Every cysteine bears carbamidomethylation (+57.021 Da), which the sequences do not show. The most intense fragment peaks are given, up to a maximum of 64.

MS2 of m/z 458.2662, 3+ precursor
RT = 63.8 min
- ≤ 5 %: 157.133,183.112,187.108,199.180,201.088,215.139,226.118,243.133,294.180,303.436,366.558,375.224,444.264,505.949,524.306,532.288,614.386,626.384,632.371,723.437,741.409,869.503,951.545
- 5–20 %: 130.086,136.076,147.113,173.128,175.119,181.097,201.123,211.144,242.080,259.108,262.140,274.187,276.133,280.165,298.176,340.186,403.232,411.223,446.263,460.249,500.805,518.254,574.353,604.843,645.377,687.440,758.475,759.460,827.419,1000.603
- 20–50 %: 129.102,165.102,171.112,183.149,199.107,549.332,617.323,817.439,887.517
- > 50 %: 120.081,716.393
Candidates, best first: {"FQPLEALKAIDK": "high, 99%"}
Mods: none
Precursor error: +0.4 ppm
Intensity explained: 42%
Measured neutral mass: 1371.777 Da
Fragment assignments:
| m/z | ion |
|---|---|
| 147.11 | y1 |
| 262.14 | y2 |
| 375.22 | y3 |
| 446.26 | y4 |
| 574.35 | y5 |
| 687.44 | y6 |
| 758.48 | y7 |
| 887.52 | y8 |
| 444.26 | y8^2 |
| 1000.60 | y9 |
| 500.81 | y9^2 |
| 549.33 | y10^2 |
| 366.56 | y10^3 |
| 276.13 | b2 |
| 129.10 | y1-18 |
| 130.09 | y1-17 |
| 869.50 | y8-18 |
| 259.11 | b2-17 |
| 604.84 | b11-18^2 |
| 340.19 | int PLE |
| 411.22 | int PLEA |
| 524.31 | int PLEAL |
| 120.08 | imm F |

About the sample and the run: Protease: trypsin. Fragmentation | HCD.